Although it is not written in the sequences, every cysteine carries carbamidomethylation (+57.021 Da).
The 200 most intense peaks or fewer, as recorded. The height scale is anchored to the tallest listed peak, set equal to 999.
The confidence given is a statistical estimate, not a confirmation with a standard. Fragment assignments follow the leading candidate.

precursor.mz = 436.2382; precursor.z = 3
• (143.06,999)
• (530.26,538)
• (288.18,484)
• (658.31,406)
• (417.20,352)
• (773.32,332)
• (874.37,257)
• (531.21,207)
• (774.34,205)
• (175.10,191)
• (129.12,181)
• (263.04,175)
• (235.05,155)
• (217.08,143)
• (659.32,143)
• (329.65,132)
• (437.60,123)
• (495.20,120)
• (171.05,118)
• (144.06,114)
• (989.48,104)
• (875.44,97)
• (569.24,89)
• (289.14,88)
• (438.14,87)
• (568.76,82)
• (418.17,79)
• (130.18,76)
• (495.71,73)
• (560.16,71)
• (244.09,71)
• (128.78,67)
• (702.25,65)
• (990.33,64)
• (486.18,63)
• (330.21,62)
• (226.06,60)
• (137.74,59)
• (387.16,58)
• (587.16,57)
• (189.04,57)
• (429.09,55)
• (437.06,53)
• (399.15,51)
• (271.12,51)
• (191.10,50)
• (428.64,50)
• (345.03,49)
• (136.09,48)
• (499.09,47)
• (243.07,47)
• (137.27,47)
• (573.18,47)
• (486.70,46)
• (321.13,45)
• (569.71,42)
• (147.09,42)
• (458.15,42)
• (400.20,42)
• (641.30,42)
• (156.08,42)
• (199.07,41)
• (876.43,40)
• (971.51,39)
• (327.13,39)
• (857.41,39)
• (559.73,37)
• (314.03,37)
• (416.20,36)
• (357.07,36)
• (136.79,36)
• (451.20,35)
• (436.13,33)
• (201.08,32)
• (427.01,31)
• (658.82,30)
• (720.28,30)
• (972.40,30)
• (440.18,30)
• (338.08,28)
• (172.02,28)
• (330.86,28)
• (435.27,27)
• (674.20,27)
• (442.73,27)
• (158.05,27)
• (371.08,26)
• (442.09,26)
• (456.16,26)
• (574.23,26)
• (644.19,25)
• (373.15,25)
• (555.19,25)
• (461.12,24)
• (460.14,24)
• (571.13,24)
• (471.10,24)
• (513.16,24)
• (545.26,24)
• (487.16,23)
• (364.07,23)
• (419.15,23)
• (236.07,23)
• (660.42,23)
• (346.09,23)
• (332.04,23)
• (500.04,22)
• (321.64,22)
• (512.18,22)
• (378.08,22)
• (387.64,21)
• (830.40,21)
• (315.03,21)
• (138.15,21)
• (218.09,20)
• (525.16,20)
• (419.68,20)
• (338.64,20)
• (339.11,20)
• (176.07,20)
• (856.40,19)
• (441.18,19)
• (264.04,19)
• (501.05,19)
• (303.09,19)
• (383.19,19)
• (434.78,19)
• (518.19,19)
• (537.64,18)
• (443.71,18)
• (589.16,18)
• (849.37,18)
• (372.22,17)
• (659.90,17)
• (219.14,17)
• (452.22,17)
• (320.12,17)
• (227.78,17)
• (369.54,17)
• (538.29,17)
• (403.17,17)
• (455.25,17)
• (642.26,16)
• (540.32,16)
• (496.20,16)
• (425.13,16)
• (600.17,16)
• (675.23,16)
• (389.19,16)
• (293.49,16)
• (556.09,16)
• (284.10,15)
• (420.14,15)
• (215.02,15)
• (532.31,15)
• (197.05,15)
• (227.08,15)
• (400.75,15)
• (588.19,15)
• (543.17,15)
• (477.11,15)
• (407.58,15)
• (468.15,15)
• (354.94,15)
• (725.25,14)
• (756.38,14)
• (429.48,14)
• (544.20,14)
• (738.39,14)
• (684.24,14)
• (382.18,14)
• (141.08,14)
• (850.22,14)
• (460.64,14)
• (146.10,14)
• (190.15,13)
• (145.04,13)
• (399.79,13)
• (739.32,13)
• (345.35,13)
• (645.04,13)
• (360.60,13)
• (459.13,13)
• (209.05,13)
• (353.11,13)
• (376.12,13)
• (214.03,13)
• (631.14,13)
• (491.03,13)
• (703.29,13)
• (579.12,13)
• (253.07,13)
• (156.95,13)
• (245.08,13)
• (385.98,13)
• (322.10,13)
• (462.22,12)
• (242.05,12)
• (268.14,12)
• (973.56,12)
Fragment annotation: y1 = 175.10, y2 = 288.18, y3 = 417.20, y4 = 530.26, y5 = 658.31, y5++ = 329.65, y6 = 773.32, y7 = 874.37, y8 = 989.48, y8++ = 495.20, y9++ = 569.24, b2 = 171.05, b4++ = 217.08, a2 = 143.06, y3 isotope = 418.17, y4 isotope = 531.21, y6 isotope = 774.34, y7 isotope = 875.44, y8 isotope = 990.33
Rank 1: GIFDTDKIEIR
Conf.: 99%
PTMs: none; Calculated monoisotopic mass: 1305.6929 Da; Precursor mass error: -0.1 ppm; Share of listed intensity explained: 46%; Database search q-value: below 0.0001; Taxon: Trichodesmium erythraeum; Neutral mass: 1305.693 Da; Order taken from the database: G1-I2

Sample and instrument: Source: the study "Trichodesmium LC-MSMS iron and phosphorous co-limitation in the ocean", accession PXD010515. The sample originates from Trichodesmium erythraeum IMS101. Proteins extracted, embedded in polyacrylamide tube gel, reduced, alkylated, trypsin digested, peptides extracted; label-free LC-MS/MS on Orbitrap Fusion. Proteins were cut into peptides with trypsin. What were the spectra measured on? Orbitrap Fusion. Expect fragment mass errors of up to 0.5 m/z.